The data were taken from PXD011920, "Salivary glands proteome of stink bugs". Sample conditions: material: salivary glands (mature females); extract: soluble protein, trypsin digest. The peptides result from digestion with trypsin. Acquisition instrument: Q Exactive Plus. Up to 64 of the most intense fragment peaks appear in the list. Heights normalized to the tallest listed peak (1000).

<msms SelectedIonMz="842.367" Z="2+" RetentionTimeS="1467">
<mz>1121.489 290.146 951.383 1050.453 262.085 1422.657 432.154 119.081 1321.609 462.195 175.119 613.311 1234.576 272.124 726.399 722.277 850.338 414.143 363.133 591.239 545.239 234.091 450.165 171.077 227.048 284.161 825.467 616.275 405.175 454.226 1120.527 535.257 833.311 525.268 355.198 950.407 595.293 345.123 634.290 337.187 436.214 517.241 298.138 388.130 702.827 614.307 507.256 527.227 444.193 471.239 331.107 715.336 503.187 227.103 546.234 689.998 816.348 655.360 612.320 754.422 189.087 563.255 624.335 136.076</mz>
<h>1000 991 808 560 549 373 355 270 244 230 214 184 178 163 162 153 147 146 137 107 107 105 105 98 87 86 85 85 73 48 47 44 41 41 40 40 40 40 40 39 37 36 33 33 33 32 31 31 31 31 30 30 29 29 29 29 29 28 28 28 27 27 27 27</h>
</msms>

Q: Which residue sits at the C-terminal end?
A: R = arginine.

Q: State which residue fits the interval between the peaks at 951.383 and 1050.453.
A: The observed gap, 99.070, agrees with the residue mass of valine (V), 99.068.

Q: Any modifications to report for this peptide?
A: Yes (carbamidomethylation on C2 and deamidation on N13).

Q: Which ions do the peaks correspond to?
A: 175.119: y1 | 290.146: y2 | 405.175: y3 | 462.195: y4 | 591.239: y5 | 722.277: y6 | 850.338: y7 | 951.383: y8 | 1050.453: y9 | 1121.489: y10 | 1234.576: y11 | 1321.609: y12 | 1422.657: y13 | 262.085: b2 | 363.133: b3 | 450.165: b4 | 563.255: b5 | 634.290: b6 | 833.311: y7-NH3 | 702.827: y13-H2O²⁺ | 345.123: b3-H2O | 432.154: b4-H2O | 545.239: b5-H2O | 616.275: b6-H2O | 234.091: a2 | 535.257: a5 | 171.077: internal-TS-H2O | 189.087: internal-TS

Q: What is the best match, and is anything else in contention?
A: TC[Carbamidomethyl]TSIAVTQMEGN[Deamidated]DR
Conf.: very high

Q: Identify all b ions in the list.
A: b2, b3, b4, b5 and b6.